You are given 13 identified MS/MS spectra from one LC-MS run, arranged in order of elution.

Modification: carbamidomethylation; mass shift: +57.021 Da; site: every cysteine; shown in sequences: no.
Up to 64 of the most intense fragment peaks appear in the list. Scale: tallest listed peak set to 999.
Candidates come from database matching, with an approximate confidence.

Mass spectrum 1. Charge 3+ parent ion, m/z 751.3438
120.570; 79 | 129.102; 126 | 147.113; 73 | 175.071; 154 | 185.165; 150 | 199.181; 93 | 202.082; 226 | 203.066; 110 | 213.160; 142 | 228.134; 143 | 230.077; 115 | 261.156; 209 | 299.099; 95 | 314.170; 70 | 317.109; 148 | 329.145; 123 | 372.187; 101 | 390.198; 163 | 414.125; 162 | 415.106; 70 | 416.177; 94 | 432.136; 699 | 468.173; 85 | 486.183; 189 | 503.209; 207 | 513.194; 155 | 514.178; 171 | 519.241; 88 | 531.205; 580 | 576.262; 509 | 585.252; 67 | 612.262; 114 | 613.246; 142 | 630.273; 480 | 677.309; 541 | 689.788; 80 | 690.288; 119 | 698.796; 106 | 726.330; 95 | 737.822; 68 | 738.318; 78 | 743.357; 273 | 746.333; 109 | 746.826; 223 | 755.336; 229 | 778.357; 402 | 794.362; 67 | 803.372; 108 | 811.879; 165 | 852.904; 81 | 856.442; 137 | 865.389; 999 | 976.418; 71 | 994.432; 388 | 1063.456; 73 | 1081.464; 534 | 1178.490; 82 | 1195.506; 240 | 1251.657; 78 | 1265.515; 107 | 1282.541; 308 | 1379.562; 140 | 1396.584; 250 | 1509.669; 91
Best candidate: DSNDVVILNSNSESTTGEENK
Match probability: 0.99
Peak annotations:
  129.102 y1-H2O+
  147.113 y1+
  175.071 a2+
  185.165 int VI-CO
  202.082 int SN
  203.066 b2+
  213.160 int VI
  228.134 int LN
  230.077 int ND
  261.156 y2+
  299.099 b3-H2O+
  314.170 int DVV
  317.109 b3+
  329.145 int NDV
  372.187 y3-H2O+
  390.198 y3+
  414.125 b4-H2O+
  415.106 b4-NH3+
  416.177 int SNDV
  432.136 b4+
  503.209 a5+
  513.194 b5-H2O+
  514.178 b5-NH3+
  519.241 y4+
  531.205 b5+
  576.262 y5+
  612.262 b6-H2O+
  613.246 b6-NH3+
  630.273 b6+
  677.309 y6+
  689.788 y13-H2O++
  690.288 y13-H2O++ iso1
  698.796 y13++
  726.330 b7-NH3+
  743.357 b7+
  746.333 y14-H2O++
  746.826 y14-NH3++
  755.336 y14++
  778.357 y7+
  803.372 y15-NH3++
  811.879 y15++
  852.904 y16-NH3++
  856.442 b8+
  865.389 y8+
  976.418 y9-H2O+
  994.432 y9+
  1063.456 y10-H2O+
  1081.464 y10+
  1178.490 y11-NH3+
  1195.506 y11+
  1265.515 y12-NH3+
  1282.541 y12+
  1379.562 y13-NH3+
  1396.584 y13+
  1509.669 y14+

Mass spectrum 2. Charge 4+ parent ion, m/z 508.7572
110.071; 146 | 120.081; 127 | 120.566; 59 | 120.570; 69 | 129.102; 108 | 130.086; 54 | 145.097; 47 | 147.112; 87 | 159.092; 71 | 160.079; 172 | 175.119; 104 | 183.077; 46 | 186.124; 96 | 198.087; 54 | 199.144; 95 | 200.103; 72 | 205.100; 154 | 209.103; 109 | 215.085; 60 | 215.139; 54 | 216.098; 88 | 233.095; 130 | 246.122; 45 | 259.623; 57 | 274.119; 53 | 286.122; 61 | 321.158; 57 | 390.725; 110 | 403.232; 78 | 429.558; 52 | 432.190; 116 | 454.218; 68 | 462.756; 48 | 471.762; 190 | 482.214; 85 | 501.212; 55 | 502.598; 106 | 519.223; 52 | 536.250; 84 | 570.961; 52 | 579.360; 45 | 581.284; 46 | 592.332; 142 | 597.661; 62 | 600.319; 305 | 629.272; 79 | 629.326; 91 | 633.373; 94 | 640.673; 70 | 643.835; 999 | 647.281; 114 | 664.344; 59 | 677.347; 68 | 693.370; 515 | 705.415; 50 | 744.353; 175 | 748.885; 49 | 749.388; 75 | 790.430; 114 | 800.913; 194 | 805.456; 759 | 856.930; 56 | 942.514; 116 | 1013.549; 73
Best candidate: MTAQSQVSWAHPEYIKR
Match probability: 0.99
Peak annotations:
  110.071 H immonium
  159.092 W immonium
  175.119 y1+
  198.087 int QS-H2O
  200.103 int AQ
  205.100 a2+
  209.103 int AH
  215.085 b2-H2O+
  216.098 int QS
  233.095 b2+
  246.122 int SW-CO
  274.119 int SW
  286.122 b3-H2O+
  403.232 y6++
  429.558 y10+++
  432.190 b4+
  462.756 y7-H2O++
  471.762 y7++
  482.214 int SWAH
  501.212 b5-H2O+
  519.223 b5+
  579.360 y4+
  600.319 y9++
  629.272 b6-H2O+
  643.835 y10++
  647.281 b6+
  693.370 y11++
  748.885 y12-NH3++
  749.388 y12-NH3++ iso1
  800.913 y13++
  805.456 y6+
  942.514 y7+
  1013.549 y8+

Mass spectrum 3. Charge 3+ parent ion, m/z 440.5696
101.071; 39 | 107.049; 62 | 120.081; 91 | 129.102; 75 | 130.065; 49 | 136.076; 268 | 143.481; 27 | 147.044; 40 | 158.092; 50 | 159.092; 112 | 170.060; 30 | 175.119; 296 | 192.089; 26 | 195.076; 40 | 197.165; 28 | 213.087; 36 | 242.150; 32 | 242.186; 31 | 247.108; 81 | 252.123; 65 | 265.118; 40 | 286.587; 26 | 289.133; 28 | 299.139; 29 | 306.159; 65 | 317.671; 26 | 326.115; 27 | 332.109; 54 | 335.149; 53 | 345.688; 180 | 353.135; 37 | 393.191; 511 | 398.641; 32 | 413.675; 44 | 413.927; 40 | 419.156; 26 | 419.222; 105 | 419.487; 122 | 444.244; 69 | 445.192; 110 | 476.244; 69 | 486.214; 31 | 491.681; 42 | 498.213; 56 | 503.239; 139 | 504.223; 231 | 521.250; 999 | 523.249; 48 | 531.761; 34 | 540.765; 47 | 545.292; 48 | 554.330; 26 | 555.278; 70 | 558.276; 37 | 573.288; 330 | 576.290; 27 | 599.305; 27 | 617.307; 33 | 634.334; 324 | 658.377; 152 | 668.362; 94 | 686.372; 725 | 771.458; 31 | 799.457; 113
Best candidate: KLSDELLQSMR
Match probability: 0.99
Peak annotations:
  101.071 Q immonium
  158.092 y1-NH3+
  175.119 y1+
  242.150 int LQ
  242.186 b2+
  252.123 y4-H2O++
  289.133 y2-NH3+
  306.159 y2+
  317.671 y5++
  332.109 int SDE
  393.191 y3+
  444.244 b4+
  445.192 int LSDE
  503.239 y4-H2O+
  504.223 y4-NH3+
  521.250 y4+
  545.292 a5+
  555.278 b5-H2O+
  573.288 b5+
  617.307 y5-NH3+
  634.334 y5+
  658.377 a6+
  668.362 b6-H2O+
  686.372 b6+
  771.458 a7+
  799.457 b7+

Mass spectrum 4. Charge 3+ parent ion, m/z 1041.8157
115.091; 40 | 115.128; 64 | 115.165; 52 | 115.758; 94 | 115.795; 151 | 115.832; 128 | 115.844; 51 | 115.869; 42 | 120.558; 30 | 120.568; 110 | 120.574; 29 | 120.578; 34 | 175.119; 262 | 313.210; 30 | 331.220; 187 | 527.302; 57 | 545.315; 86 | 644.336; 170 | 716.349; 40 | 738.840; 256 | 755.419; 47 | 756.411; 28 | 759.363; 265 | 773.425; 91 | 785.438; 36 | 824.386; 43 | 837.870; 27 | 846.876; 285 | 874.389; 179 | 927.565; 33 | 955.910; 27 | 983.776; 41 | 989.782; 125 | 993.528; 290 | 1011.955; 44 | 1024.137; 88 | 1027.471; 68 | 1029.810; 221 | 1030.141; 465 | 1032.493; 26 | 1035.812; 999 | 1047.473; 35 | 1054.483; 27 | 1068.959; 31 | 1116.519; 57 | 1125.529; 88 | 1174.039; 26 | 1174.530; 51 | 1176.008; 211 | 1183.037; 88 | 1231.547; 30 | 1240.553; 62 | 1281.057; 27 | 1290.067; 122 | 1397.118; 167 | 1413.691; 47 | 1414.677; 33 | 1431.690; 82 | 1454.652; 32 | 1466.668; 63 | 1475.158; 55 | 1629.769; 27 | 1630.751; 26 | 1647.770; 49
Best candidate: RALTSDDDRPYADTDSMPEVDLDVDRR
Match probability: 0.90
Peak annotations:
  175.119 y1+
  313.210 y2-H2O+
  331.220 y2+
  527.302 y4-H2O+
  545.315 y4+
  644.336 b6+
  716.349 y12++
  738.840 b13++
  755.419 y6-H2O+
  759.363 b7+
  773.425 y6+
  824.386 y14++
  837.870 b15-H2O++
  846.876 b15++
  874.389 b8+
  955.910 b17++
  989.782 y26+++
  1035.812 prec-H2O+++
  1047.473 y18++
  1068.959 b19++
  1116.519 y19-H2O++
  1125.529 y19++
  1174.039 y20-H2O++
  1174.530 y20-NH3++
  1176.008 b21++
  1183.037 y20++
  1231.547 y21-H2O++
  1240.553 y21++
  1281.057 b23-H2O++
  1290.067 b23++
  1397.118 b25++
  1431.690 y12+
  1475.158 b26++
  1647.770 y14+

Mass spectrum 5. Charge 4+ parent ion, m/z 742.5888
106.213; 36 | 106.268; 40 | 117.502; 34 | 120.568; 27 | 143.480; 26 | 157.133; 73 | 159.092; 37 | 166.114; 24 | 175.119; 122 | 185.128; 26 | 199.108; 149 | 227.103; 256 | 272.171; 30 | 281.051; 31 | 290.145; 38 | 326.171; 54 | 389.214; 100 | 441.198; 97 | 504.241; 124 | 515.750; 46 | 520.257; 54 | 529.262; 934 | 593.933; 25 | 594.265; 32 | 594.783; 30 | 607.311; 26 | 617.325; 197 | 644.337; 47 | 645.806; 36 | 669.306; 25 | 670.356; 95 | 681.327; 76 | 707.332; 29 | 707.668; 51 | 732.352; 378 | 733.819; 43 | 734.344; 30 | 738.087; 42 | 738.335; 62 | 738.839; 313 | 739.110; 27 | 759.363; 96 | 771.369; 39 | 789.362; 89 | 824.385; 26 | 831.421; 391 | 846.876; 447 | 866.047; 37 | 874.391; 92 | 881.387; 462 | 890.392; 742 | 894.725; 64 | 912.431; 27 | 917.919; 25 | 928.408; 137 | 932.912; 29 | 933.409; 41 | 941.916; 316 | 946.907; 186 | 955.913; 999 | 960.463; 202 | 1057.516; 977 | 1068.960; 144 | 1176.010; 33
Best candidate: RALTSDDDRPYADTDSMPEVDLDVDR
Match probability: 0.99
Peak annotations:
  157.133 int AL-CO
  175.119 y1+
  185.128 int AL
  199.108 int PE-CO
  227.103 int PE
  290.145 y2+
  326.171 int PEV
  389.214 y3+
  441.198 int PEVD
  504.241 y4+
  515.750 b9++
  520.257 y9-H2O++
  529.262 y9++
  593.933 b16+++
  594.265 b16+++ iso1
  594.783 y10++
  617.325 y5+
  644.337 b6+
  645.806 b11++
  669.306 int PEVDLD
  681.327 b12++
  732.352 y6+
  738.087 prec-H2O++++
  738.335 prec-NH3++++
  738.839 b13++
  759.363 b7+
  789.362 b14++
  831.421 y7+
  846.876 b15++
  874.391 b8+
  881.387 b16-H2O++
  890.392 b16++
  946.907 b17-H2O++
  955.913 b17++
  960.463 y8+
  1057.516 y9+
  1068.960 b19++
  1176.010 b21++

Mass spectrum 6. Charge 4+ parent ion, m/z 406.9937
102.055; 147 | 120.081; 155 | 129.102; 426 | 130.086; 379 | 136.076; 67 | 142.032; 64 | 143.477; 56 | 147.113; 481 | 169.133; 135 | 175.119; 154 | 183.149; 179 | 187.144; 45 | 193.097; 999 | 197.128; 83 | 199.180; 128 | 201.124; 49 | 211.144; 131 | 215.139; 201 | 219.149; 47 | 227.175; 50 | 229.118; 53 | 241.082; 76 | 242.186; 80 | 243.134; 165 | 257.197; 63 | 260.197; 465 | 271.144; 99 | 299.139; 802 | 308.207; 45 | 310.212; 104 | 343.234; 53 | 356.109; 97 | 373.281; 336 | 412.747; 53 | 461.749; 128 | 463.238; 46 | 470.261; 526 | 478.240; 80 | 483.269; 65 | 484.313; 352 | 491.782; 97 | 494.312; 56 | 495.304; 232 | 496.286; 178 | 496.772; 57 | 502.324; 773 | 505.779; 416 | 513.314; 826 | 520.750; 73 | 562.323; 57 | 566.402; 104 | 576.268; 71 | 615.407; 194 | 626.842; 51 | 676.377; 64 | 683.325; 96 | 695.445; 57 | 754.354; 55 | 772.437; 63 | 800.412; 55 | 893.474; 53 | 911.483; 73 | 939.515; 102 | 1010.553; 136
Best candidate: KKPLVEEDALEILK
Match probability: 0.99
Peak annotations:
  102.055 E immonium
  129.102 b2++
  130.086 y1-NH3+
  147.113 y1+
  183.149 int PL-CO
  187.144 y3++
  199.180 int IL-CO
  201.124 int VE-CO
  211.144 int PL
  215.139 int LE-CO
  227.175 int IL
  229.118 int VE
  242.186 y2-H2O+
  243.134 int LE
  257.197 b2+
  260.197 y2+
  308.207 y5++
  310.212 int PLV
  373.281 y3+
  412.747 b7++
  461.749 b8-NH3++
  470.261 b8++
  484.313 y4-H2O+
  496.772 b9-H2O++
  502.324 y4+
  505.779 b9++
  562.323 b10++
  566.402 b5+
  615.407 y5+
  626.842 b11++
  676.377 y12-NH3++
  683.325 int PLVEED
  695.445 b6+
  939.515 b8+
  1010.553 b9+

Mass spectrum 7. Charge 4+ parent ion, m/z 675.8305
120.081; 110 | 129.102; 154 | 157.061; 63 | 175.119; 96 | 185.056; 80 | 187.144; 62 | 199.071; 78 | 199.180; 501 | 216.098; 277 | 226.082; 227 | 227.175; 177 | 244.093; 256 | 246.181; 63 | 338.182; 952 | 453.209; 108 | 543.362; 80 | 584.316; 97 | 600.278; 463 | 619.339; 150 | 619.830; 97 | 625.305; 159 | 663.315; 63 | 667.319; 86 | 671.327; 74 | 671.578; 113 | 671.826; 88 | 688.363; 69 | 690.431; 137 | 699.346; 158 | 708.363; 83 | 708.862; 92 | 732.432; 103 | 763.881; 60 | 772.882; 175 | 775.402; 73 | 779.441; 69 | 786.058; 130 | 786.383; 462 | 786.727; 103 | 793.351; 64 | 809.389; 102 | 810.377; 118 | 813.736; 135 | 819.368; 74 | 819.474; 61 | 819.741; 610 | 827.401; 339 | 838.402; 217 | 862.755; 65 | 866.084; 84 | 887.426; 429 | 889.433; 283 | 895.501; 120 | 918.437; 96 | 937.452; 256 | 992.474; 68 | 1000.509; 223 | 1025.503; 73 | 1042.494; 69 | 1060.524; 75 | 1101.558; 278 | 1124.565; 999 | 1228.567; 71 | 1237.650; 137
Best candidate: NETGRPATPTMEADKTLTSVFDYR
Match probability: 0.99
Peak annotations:
  120.081 F immonium
  175.119 y1+
  216.098 a2+
  226.082 b2-H2O+
  244.093 b2+
  338.182 y2+
  453.209 y3+
  600.278 y4+
  625.305 y16+++
  671.327 prec-H2O++++
  671.578 prec-NH3++++
  671.826 prec-NH3++++ iso1
  699.346 y5+
  708.363 y12++
  708.862 y12++ iso1
  763.881 y13-H2O++
  772.882 y13++
  786.058 y21+++
  786.383 y6+
  809.389 b8-H2O+
  810.377 b8-NH3+
  819.741 y22+++
  827.401 b8+
  838.402 y14++
  862.755 y23+++
  887.426 y7+
  937.452 y16++
  992.474 b19-H2O++
  1000.509 y8+
  1025.503 b10+
  1042.494 b20-NH3++
  1101.558 y9+

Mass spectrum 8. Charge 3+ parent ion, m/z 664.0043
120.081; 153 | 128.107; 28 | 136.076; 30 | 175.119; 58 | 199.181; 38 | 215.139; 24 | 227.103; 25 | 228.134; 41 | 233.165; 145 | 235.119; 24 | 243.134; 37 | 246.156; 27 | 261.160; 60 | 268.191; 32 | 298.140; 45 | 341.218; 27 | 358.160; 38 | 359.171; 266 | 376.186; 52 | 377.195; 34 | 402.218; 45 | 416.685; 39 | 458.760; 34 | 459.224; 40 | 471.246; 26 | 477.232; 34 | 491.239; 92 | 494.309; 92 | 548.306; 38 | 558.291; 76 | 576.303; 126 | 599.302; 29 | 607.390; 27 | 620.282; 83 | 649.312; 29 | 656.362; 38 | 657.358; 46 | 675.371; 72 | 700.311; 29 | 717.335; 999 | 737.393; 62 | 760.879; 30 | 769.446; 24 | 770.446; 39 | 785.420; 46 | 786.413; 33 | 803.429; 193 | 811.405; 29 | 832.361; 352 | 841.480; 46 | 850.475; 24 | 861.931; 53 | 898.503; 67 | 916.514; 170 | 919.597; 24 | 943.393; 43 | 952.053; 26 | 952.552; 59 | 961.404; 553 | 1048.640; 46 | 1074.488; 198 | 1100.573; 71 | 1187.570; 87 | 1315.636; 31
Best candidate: FLDTVVQLLEDPENMAR
Match probability: 0.99
Peak annotations:
  120.081 F immonium
  175.119 y1+
  215.139 int LE-CO
  227.103 int PE
  228.134 int VQ
  233.165 a2+
  243.134 int LE
  246.156 y2+
  261.160 b2+
  341.218 int VQL
  358.160 int LED
  359.171 y6++
  376.186 b3+
  377.195 y3+
  416.685 y7++
  459.224 b4-H2O+
  471.246 int LLED
  477.232 b4+
  491.239 y4+
  548.306 a5+
  558.291 b5-H2O+
  576.303 b5+
  620.282 y5+
  649.312 y11-H2O++
  657.358 b6-H2O+
  675.371 b6+
  700.311 y6-NH3+
  717.335 y6+
  785.420 b7-H2O+
  803.429 b7+
  832.361 y7+
  898.503 b8-H2O+
  916.514 b8+
  943.393 y8-H2O+
  961.404 y8+
  1074.488 y9+
  1187.570 y10+
  1315.636 y11+

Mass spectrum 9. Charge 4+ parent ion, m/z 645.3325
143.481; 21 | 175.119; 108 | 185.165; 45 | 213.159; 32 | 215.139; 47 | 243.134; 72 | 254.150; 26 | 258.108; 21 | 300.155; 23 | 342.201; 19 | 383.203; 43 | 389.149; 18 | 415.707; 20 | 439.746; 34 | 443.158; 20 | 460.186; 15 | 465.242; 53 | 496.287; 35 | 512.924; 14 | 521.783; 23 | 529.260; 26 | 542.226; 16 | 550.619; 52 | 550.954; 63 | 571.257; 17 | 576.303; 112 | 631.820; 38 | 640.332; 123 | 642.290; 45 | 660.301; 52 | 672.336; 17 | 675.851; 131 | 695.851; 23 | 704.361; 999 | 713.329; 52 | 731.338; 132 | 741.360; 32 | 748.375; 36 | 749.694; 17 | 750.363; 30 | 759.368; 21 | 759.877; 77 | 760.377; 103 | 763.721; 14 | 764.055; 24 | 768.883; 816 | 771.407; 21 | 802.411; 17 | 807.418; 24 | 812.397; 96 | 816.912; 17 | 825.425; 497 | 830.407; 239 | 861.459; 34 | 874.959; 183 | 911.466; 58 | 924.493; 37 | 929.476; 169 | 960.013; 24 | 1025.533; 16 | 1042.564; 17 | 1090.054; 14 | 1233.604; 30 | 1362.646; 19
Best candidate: ASIQEMAVVLEGAQCIIGYRVDR
Match probability: 0.99
Peak annotations:
  175.119 y1+
  185.165 int VL-CO
  213.159 int VL
  215.139 int LE-CO
  243.134 int LE
  254.150 b3-H2O+
  258.108 int QE
  300.155 int LEG
  342.201 int VLE
  383.203 y6++
  389.149 int QEM
  439.746 y7++
  460.186 int QEMA
  496.287 y8++
  512.924 y13+++
  529.260 b5+
  550.619 y14+++
  550.954 y14+++ iso1
  576.303 y9++
  631.820 y10-NH3++
  640.332 y10++
  642.290 b6-H2O+
  660.301 b6+
  675.851 y11++
  695.851 y12-NH3++
  704.361 y12++
  713.329 b7-H2O+
  731.338 b7+
  748.375 y6-NH3+
  759.877 y13-H2O++
  760.377 y13-H2O++ iso1
  768.883 y13++
  802.411 a8+
  807.418 y21+++
  812.397 b8-H2O+
  816.912 y14-NH3++
  825.425 y14++
  830.407 b8+
  861.459 y7-NH3+
  874.959 y15++
  911.466 b9-H2O+
  924.493 y16++
  929.476 b9+
  960.013 y17++
  1025.533 y18++
  1042.564 b10+
  1090.054 y19++

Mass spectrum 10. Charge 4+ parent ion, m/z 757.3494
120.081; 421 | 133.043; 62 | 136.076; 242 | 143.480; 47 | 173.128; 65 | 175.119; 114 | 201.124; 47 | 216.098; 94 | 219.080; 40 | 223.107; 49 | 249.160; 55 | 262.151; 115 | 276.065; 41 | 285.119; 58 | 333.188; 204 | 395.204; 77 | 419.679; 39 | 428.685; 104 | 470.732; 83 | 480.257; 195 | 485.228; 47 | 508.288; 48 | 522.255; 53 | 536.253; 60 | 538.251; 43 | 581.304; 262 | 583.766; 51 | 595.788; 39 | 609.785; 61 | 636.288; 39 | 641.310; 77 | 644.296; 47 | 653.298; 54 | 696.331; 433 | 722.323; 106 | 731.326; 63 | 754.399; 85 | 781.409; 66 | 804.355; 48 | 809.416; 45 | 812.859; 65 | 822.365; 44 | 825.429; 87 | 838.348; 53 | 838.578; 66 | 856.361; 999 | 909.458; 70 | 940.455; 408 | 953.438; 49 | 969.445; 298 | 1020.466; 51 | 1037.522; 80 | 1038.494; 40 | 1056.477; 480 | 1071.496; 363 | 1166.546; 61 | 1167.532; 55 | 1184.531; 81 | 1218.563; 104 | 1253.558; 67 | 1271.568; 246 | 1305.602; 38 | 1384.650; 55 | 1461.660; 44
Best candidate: MSTLHALADMFSSSYLSQSLCDTFASR
Match probability: 0.99
Peak annotations:
  120.081 F immonium
  133.043 C(cam) immonium
  136.076 Y immonium
  173.128 int LS-CO
  175.119 y1+
  201.124 int LS
  216.098 int SQ
  219.080 b2+
  262.151 y2+
  276.065 int CD
  333.188 y3+
  419.679 y7-H2O++
  428.685 y7++
  470.732 b9++
  480.257 y4+
  485.228 y8++
  536.253 b10++
  581.304 y5+
  583.766 y10-H2O++
  609.785 b11++
  636.288 y11++
  641.310 b6+
  644.296 b12-H2O++
  653.298 b12++
  696.331 y6+
  731.326 b14-H2O++
  754.399 b7+
  812.859 b15-H2O++
  825.429 b8+
  838.348 y7-H2O+
  856.361 y7+
  940.455 b9+
  969.445 y8+
  1020.466 b19-H2O++
  1056.477 y9+
  1071.496 b10+
  1184.531 y10+
  1218.563 b11+
  1253.558 y11-H2O+
  1271.568 y11+
  1305.602 b12+
  1384.650 y12+
  1461.660 b14-H2O+

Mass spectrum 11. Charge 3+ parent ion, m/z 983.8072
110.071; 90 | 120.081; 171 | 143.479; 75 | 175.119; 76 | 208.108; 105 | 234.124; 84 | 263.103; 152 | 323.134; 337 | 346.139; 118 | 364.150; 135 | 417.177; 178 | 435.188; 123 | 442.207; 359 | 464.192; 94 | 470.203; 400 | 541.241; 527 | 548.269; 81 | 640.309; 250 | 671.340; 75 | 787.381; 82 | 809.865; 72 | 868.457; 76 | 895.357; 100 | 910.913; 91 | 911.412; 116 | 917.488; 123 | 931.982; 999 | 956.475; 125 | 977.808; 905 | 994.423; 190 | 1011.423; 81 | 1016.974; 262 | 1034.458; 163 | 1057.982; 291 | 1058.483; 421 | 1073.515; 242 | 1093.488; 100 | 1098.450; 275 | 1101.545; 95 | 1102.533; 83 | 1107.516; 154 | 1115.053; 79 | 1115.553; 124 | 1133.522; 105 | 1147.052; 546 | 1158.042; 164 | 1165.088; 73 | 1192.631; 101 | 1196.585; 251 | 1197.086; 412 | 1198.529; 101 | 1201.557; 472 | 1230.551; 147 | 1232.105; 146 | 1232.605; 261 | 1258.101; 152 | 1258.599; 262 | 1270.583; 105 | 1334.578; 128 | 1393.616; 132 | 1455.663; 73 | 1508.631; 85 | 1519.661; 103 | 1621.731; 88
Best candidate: QPNFAVFLSDIVVNAHVSGECETM(+15.99)LR
Match probability: 0.90
Peak annotations:
  110.071 H immonium
  120.081 F immonium
  175.119 y1+
  208.108 b2-H2O+
  323.134 b3-NH3+
  470.203 b4-NH3+
  541.241 b5-NH3+
  640.309 b6-NH3+
  787.381 b7-NH3+
  809.865 y14++
  917.488 b8+
  977.808 prec-H2O+++
  1011.423 y8+
  1016.974 y18++
  1034.458 y9-CH4SO+
  1073.515 y19++
  1098.450 y9+
  1101.545 b10-H2O+
  1115.053 y20-CH4SO++
  1115.553 y20-CH4SO++ iso1
  1133.522 y10-CH4SO+
  1147.052 y20++
  1196.585 y21++
  1197.086 y21++ iso1
  1232.105 y22++
  1232.605 y22++ iso1
  1258.101 b23++
  1258.599 b23++ iso1
  1270.583 y11-CH4SO+
  1334.578 y11+
  1455.663 y13-CH4SO+
  1519.661 y13+
Apparently also in the isolation window: FDTAISTVFFAQLDYHVVQTSDECR/3 at m/z 983.80, with b2+ 263.103, b3+ 364.150, b4+ 435.188, y3+ 464.192, b5+ 548.269, y7+ 895.357, y8+ 994.423, y9+ 1093.488, y10+ 1230.551, y11+ 1393.616, y13+ 1621.731

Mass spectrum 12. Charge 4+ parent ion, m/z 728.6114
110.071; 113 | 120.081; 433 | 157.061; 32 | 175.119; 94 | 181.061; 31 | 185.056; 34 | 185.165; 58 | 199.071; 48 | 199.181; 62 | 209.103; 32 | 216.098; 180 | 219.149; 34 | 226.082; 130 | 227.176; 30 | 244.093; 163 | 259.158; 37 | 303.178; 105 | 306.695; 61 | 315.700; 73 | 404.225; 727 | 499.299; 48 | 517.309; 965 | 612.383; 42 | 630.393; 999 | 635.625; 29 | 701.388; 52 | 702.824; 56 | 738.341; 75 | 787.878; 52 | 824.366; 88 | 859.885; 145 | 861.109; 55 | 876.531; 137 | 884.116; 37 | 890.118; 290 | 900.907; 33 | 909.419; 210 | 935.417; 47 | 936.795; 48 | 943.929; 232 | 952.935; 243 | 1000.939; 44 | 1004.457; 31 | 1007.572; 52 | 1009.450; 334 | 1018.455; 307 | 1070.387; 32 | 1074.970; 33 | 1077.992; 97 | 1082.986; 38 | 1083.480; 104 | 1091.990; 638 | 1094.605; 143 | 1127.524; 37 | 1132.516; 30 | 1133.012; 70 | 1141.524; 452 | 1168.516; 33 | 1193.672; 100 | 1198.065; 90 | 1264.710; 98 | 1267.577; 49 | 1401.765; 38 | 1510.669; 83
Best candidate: NESGEDHSVDVELVHAVSMFVILTQR
Match probability: 0.99
Peak annotations:
  110.071 H immonium
  120.081 F immonium
  175.119 y1+
  199.181 int IL-CO
  209.103 int HA
  216.098 a2+
  226.082 b2-H2O+
  227.176 int IL
  244.093 b2+
  259.158 y4++
  303.178 y2+
  306.695 y5-H2O++
  315.700 y5++
  404.225 y3+
  499.299 y4-H2O+
  517.309 y4+
  612.383 y5-H2O+
  630.393 y5+
  635.625 b18+++
  701.388 y12++
  824.366 b15++
  859.885 b16++
  861.109 y23+++
  876.531 y7+
  890.118 y24+++
  900.907 b17-NH3++
  909.419 b17++
  943.929 b18-H2O++
  952.935 b18++
  1007.572 y8+
  1009.450 b19-H2O++
  1018.455 b19++
  1082.986 b20-H2O++
  1083.480 b20-NH3++
  1091.990 b20++
  1094.605 y9+
  1132.516 b21-H2O++
  1133.012 b21-NH3++
  1141.524 b21++
  1193.672 y10+
  1198.065 b22++
  1264.710 y11+
  1401.765 y12+
  1510.669 b14+

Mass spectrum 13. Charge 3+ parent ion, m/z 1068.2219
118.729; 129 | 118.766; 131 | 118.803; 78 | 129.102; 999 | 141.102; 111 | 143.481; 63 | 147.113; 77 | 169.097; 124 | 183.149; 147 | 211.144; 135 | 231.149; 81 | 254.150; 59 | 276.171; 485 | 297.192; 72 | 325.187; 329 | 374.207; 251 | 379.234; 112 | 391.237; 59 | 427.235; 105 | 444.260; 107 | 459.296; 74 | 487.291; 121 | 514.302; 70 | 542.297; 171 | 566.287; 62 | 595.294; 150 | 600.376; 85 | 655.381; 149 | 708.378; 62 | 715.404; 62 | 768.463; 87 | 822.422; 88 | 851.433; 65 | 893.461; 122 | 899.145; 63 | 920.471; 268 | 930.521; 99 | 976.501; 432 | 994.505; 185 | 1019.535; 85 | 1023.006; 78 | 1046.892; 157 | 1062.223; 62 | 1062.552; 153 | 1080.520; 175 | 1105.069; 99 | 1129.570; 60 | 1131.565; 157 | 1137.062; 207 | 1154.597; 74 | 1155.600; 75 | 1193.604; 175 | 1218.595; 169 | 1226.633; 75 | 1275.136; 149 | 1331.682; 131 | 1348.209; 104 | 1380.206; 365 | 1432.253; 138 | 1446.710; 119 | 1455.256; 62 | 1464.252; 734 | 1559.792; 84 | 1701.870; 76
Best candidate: FKPAPLYILDEVDAALDLSHTANIGM(+15.99)MIK
Match probability: 0.90
Other contenders: FKPAPLYILDEVDAALDLSHTANIGMM(+15.99)IK, probability 0.05
Positional isomers that this scan does not fully resolve.
Peak annotations, assuming the first:
  129.102 y1-H2O+
  141.102 int PA-CO
  147.113 y1+
  169.097 int PA
  183.149 int PL-CO
  211.144 int PL
  276.171 b2+
  297.192 int KPA
  374.207 y3-NH3+
  379.234 int PAPL
  391.237 y3+
  427.235 b4-NH3+
  444.260 b4+
  487.291 int PLYI
  542.297 int PAPLY
  566.287 y10++
  595.294 y5+
  600.376 int PLYIL
  655.381 int PAPLYI
  708.378 y6+
  715.404 int PLYILD
  822.422 y7+
  851.433 y16++
  893.461 y8+
  976.501 y9-H2O+
  994.505 y9+
  1023.006 y19++
  1046.892 prec-CH4SO+++
  1062.223 prec-H2O+++
  1062.552 prec-NH3+++
  1080.520 y20++
  1105.069 y21-CH4SO++
  1131.565 y10+
  1137.062 y21++
  1154.597 y11-CH4SO+
  1155.600 b21++
  1193.604 y22++
  1218.595 y11+
  1275.136 y23++
  1331.682 y12+
  1348.209 y25-CH4SO++
  1380.206 y25++
  1432.253 y27-CH4SO++
  1446.710 y13+
  1455.256 y27-H2O++
  1464.252 y27++
  1559.792 y14+
  1701.870 y16+

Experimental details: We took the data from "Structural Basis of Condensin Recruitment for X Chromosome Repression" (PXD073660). The biological source of the sample is Caenorhabditis elegans. Conditions of this sample: treatment: BS3 cross-linking; dose: 0.5 mM BS3; extract: in-gel trypsin digest of cross-linked bands. The proteins underwent trypsin digestion. The instrument used was Orbitrap Ascend.